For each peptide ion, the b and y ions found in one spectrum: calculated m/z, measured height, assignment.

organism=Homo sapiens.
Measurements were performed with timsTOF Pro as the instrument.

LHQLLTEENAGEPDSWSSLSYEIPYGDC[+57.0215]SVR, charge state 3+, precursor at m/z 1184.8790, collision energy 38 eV
953.415/100 = y8
521.250/82 = y4
693.298/79 = y6
1300.611/78 = b23^2
1202.524/58 = y21^2

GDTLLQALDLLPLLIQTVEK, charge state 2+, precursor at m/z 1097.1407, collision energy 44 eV
812.451/100 = b8
1040.635/81 = y9
1040.562/79 = b10
699.367/64 = b7
276.155/58 = y2
604.330/52 = y5
1266.803/51 = y11
476.271/50 = y4
1153.719/47 = y10
375.224/40 = y3
717.414/36 = y6
500.271/33 = b5
387.187/32 = b4
1494.914/30 = y13
830.498/26 = y7
628.330/25 = b6
1153.646/23 = b11
1565.951/21 = y14
1381.830/20 = y12
1363.783/15 = b13
943.582/10 = y8
927.478/8 = b9

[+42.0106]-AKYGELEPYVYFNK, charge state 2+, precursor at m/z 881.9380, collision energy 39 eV
261.156/100 = y2
833.404/83 = b7
704.361/74 = b6
405.213/50 = b3
833.419/23 = y6
930.457/19 = b8
1059.515/17 = y8
930.472/6 = y7

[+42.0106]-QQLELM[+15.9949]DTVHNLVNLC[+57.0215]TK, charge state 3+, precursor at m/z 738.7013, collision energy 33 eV
734.387/100 = y6
627.295/98 = b10^2
299.135/93 = b2
901.942/85 = y15^2
961.514/82 = y8
684.317/78 = b11^2

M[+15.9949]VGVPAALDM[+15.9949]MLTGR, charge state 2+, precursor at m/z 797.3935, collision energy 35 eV
304.133/100 = b3
403.201/99 = b4
642.328/65 = b7
247.111/52 = b2
577.313/49 = y5
839.375/48 = y7
333.188/47 = y3
1191.586/43 = y11
1290.654/41 = y12
571.291/36 = b6
755.412/36 = b8
952.459/34 = y8
1023.496/33 = y9
724.348/24 = y6
1347.676/20 = y13